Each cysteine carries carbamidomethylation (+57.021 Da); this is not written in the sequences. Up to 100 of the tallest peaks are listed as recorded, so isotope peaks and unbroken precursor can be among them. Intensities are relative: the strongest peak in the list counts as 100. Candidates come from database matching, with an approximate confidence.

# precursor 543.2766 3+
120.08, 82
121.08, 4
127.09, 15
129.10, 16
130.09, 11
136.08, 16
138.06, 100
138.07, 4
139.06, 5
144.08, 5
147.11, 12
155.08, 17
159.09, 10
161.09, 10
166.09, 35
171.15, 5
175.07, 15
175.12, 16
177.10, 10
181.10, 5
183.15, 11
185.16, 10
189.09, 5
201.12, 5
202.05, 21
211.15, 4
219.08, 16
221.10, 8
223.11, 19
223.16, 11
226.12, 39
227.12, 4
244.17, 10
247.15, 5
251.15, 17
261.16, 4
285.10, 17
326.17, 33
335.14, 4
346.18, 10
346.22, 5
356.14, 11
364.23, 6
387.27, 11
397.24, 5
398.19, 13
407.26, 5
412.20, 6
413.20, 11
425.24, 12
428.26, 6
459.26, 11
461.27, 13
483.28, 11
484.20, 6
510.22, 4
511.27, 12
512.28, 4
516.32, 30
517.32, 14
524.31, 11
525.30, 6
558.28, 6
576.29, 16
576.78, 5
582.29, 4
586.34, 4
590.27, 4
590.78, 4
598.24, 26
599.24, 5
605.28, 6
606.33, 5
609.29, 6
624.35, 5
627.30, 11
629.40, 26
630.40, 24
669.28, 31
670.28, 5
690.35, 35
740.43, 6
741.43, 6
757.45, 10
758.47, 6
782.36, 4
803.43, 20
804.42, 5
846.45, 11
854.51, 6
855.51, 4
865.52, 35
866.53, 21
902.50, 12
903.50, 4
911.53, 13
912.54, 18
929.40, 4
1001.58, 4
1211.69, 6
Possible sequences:
1. M[Oxidation]HAQNAIM[Oxidation]LHLLGF [99%]
Elemental formula: C72H114N20O19S2
Calculated mass: 1626.8011 Da
Error: +4.2 ppm
Bonds covered: 11 of 13
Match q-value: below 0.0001
Interpreted peaks: [(120.08, "imm. F"), (166.09, "y1"), (669.28, "b6"), (598.24, "b5"), (223.11, "y2"), (285.10, "b2"), (398.19, "internal-M[Oxidation]LH"), (511.27, "internal-IM[Oxidation]LH"), (846.45, "y7"), (356.14, "b3"), (221.10, "b2-CH4SO"), (605.28, "b6-CH4SO"), (484.20, "b4"), (364.23, "internal-LHL"), (599.24, "b5 M+1"), (670.28, "b6 M+1"), (335.14, "b6++"), (590.78, "b10++ M+1"), (121.08, "imm. F M+1"), (586.34, "y5"), (512.28, "internal-IM[Oxidation]LH M+1"), (590.27, "b10++"), (782.36, "b7"), (929.40, "b8")]

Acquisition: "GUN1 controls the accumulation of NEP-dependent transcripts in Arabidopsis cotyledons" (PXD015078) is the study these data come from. Sample from Arabidopsis thaliana. Conditions of this sample: strain: Col-0; genotype: wild type; material: seedlings (cotyledons); treatment: none (no lincomycin); time: 6 days after sowing; extract: soluble protein fraction. For digestion, trypsin was used. The instrument was Q Exactive.